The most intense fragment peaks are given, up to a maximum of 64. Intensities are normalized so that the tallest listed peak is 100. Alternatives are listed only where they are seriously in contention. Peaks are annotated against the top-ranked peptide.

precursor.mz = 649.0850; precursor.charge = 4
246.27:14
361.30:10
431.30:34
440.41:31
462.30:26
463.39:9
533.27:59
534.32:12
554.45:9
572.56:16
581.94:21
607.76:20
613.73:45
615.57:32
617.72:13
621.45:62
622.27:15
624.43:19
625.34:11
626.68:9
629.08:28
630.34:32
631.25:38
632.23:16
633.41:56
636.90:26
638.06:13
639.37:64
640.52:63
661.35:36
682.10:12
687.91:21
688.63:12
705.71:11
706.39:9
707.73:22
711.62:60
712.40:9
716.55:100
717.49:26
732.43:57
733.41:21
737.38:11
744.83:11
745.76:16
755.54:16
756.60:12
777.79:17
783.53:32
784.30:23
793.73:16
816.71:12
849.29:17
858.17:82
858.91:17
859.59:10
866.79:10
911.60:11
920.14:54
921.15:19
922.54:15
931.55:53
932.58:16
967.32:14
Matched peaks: 246.27 is y2 +VK, 361.30 is y3 +D, 462.30 is y4 +T, 533.27 is y5 +A, 661.35 is y6 +Q, 732.43 is y7 +A, 440.41 is y8++ +M(+15.99), 920.14 is y17++, 613.73 is y17+++, 755.54 is b7, 716.55 is b13++, 793.73 is b15++ +PG, 858.17 is b16++ +E, 931.55 is b17++ +M(+15.99), 621.45 is b17+++, 711.62 is b20+++ +AQA, 783.53 is b22+++ +TD, 737.38 is b7-H2O, 463.39 is y4 isotope, 534.32 is y5 isotope, 733.41 is y7 isotope
Best candidate: EKDVVALPILHDTPGEM(+15.99)AQATDVK - 99%
Molecular formula: C112H185N29O39S
Bond coverage: 10 of 23
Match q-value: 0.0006
Measured neutral mass: 2592.311 Da
Order not fixed by the main ion series: E1-L7, P8-T13, P14-G15, V23-K24

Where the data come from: The study's record names Bathymodiolus thermophilus and Bathymodiolus azoricus. Experimental condition: material: gill tissue. Digestion protease: trypsin. The fragment scans are low resolution (about ±0.5 m/z).